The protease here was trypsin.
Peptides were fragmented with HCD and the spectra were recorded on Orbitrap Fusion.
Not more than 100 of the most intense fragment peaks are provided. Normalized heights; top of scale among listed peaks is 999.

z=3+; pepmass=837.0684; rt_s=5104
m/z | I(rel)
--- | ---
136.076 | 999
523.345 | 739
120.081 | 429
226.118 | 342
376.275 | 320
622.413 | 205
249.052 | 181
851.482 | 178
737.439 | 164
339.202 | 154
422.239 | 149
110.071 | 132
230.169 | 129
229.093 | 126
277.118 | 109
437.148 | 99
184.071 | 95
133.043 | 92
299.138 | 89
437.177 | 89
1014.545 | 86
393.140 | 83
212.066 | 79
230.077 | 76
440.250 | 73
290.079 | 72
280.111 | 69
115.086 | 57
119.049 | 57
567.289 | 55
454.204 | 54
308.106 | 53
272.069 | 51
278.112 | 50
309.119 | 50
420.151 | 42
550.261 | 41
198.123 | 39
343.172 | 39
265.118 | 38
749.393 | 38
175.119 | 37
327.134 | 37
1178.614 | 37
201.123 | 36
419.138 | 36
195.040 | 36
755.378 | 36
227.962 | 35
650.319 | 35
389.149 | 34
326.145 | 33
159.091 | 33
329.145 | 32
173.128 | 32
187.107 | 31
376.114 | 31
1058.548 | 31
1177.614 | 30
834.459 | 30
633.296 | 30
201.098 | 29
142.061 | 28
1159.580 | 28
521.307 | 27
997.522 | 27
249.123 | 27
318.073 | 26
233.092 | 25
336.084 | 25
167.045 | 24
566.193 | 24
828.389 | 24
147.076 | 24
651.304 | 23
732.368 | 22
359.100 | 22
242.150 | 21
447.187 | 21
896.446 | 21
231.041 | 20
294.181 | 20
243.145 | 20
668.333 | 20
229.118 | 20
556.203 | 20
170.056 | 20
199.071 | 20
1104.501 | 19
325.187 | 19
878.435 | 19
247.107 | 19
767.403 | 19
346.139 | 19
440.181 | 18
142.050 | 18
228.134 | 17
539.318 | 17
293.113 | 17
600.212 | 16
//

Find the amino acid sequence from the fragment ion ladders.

Precursor: m/z 837.0684; charge: 3+; neutral mass: 2508.183 Da.

y series | from C-terminus | start H2O + H+ (19.018):
y1 376.275: +357.257 = K(+229.16)
y2 523.345: +147.070 = F
y3 622.413: +99.068 = V
y4 737.439: +115.026 = D
y5 851.482: +114.043 = N
y6 1014.545: +163.063 = Y
y7 1177.614: +163.069 = Y
What is left from the last y ion to MH+: 1331.58 = a stretch of undetermined residues

b series, N-terminal residue first, counted from a proton (1.007):
b2 229.093: +228.086 = a gap consistent with M + P, or N + N
b3 326.145: +97.052 = P
b4 454.204: +128.059 = Q
b5 567.289: +113.085 = L/I
b6 668.333: +101.044 = T
b7 767.403: +99.070 = V
b8 896.446: +129.043 = E

Given the precursor mass, the b ion at 896.446 and the y ion at 1177.614 break bonds that are 436.14 apart: a stretch of undetermined residues

That gives (228.086 Da)PQLTVE(436.14 Da)YYNDVFK(tmt); these steps do not settle the rest. L is written for L/I.

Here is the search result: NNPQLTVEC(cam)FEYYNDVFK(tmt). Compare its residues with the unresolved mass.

228.086 Da is NN, whose residues add up to 228.086.
436.14 Da is C(cam)FE, whose residues add up to 436.142.
Peptide mass: 2508.183 Da (calculated).

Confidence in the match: 99%
Fragment assignments: [(120.081, "Imm-F"), (133.043, "Imm-C(cam)"), (136.076, "Imm-Y"), (173.128, "TV-CO internal"), (198.123, "PQ-CO internal"), (201.098, "a2"), (201.123, "TV internal"), (212.066, "b2-NH3"), (226.118, "PQ internal"), (229.093, "b2"), (229.118, "VE internal"), (230.077, "ND internal"), (230.169, "intact tag"), (242.150, "QL internal"), (249.123, "FE-CO internal"), (265.118, "EY-CO internal"), (272.069, "EC(cam)-H2O internal"), (277.118, "FE internal"), (278.112, "YN internal"), (280.111, "C(cam)F-CO internal"), (290.079, "EC(cam) internal"), (293.113, "EY internal"), (299.138, "YY-CO internal"), (308.106, "C(cam)F internal"), (309.119, "b3-NH3"), (326.145, "b3"), (327.134, "YY internal"), (329.145, "NDV internal"), (339.202, "PQL internal"), (376.275, "y1"), (389.149, "VEC(cam) internal"), (393.140, "YND internal"), (419.138, "EC(cam)F-H2O internal"), (437.148, "EC(cam)F internal"), (437.177, "b4-NH3"), (440.181, "FEY internal"), (440.250, "PQLT internal"), (454.204, "b4"), (523.345, "y2"), (539.318, "PQLTV internal"), (550.261, "b5-NH3"), (556.203, "YYND internal"), (566.193, "EC(cam)FE internal"), (567.289, "b5"), (600.212, "C(cam)FEY internal"), (622.413, "y3"), (650.319, "b6-H2O"), (651.304, "b6-NH3"), (668.333, "b6"), (737.439, "y4"), (749.393, "b7-H2O"), (767.403, "b7"), (834.459, "y5-NH3"), (851.482, "y5"), (878.435, "b8-H2O"), (896.446, "b8"), (997.522, "y6-NH3"), (1014.545, "y6"), (1177.614, "y7"), (1178.614, "y7 M+1")]